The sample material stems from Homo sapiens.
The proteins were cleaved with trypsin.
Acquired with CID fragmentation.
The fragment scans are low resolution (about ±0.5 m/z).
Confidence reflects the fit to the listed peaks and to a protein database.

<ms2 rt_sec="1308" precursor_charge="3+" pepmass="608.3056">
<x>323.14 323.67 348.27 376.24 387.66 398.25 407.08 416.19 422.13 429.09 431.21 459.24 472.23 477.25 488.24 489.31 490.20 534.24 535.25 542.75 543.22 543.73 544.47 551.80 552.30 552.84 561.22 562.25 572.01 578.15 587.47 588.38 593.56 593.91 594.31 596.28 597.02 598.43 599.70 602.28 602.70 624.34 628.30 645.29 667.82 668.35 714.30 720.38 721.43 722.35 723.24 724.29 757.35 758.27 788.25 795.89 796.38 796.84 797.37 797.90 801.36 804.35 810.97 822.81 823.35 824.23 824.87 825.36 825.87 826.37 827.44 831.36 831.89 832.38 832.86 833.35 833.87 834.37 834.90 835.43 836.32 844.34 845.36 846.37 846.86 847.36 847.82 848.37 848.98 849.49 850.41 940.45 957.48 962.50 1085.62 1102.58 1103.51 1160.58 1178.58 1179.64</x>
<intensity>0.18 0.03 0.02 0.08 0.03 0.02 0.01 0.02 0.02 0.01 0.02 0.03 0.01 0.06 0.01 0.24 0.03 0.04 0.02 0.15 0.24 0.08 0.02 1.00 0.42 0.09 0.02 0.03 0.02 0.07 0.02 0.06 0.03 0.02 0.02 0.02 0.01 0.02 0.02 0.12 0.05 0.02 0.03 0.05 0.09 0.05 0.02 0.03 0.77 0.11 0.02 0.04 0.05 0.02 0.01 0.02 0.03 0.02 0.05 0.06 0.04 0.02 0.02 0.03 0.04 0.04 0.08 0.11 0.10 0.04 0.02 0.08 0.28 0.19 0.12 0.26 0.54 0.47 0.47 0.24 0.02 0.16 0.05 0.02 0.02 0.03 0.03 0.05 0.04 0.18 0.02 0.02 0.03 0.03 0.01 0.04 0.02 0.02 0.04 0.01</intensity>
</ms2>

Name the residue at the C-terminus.
R, arginine.

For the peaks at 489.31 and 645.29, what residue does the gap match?
Difference 155.98, in line with arginine (R) (residue mass 156.10).

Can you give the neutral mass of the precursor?
1821.895 Da, where the mass equals 3 times (m/z − 1.00728).

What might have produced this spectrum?
* [TMTpro]-ATEDQLSERPC[Carbamidomethyl]GR (confidence 99%)

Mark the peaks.
489.31: y4 | 645.29: y5 | 323.14: y5++ | 431.21: y7++ | 1102.58: y9 | 551.80: y9++ | 376.24: b1 | 477.25: b2 | 721.43: b4 | 849.49: b5 | 962.50: b6 | 1178.58: b8 | 667.82: b9++ | 825.36: b12++ | 844.34: y7-NH3 | 588.38: b3-H2O | 831.36: b5-H2O | 832.38: b5-NH3 | 490.20: y4 isotope | 722.35: b4 isotope | 845.36: y7-NH3 isotope | 850.41: b5 isotope | 1103.51: y9 isotope | 1179.64: b8 isotope

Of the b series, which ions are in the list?
b1, b2, b4, b5, b6, b8, b9 and b12.

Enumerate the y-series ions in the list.
y4, y5, y7 and y9.

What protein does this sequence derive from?
Rho guanine nucleotide exchange factor 6 (ARHGEF6, Q15052), residues 109 to 121.